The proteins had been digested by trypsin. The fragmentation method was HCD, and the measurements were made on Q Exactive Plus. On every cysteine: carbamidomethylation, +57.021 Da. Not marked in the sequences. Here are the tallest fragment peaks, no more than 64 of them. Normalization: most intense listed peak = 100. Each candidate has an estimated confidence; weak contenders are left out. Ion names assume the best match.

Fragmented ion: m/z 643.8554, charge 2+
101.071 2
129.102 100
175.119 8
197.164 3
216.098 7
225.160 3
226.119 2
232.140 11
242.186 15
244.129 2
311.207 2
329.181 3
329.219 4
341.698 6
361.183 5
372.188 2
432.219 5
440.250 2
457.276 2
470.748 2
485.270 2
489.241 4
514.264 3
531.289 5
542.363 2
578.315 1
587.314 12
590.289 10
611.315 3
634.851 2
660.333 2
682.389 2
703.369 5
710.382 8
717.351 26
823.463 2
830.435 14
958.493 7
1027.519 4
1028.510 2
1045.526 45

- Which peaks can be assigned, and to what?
  * 101.071 = imm Q
* 175.119 = y1
* 216.098 = int(SQ)
* 225.160 = b2-NH3
* 232.140 = y2
* 242.186 = b2
* 311.207 = b3-H2O
* 329.181 = int(SQL)
* 329.219 = b3
* 361.183 = y3
* 432.219 = y4
* 440.250 = b4-NH3
* 457.276 = b4
* 470.748 = y9-H2O++
* 514.264 = y5-NH3
* 531.289 = y5
* 578.315 = y11-H2O++
* 587.314 = y11++
* 634.851 = precursor-H2O++
* 660.333 = y6
* 717.351 = y7
* 830.435 = y8
* 958.493 = y9
* 1027.519 = y10-H2O
* 1045.526 = y10

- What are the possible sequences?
  LKSQLGEVAEGR, very high

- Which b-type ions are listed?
  b2, b3 and b4.

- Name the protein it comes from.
  Phospho-2-dehydro-3-deoxyheptonate aldolase (CCNA_02385, A0A0H3CBY3), residues 50 to 61.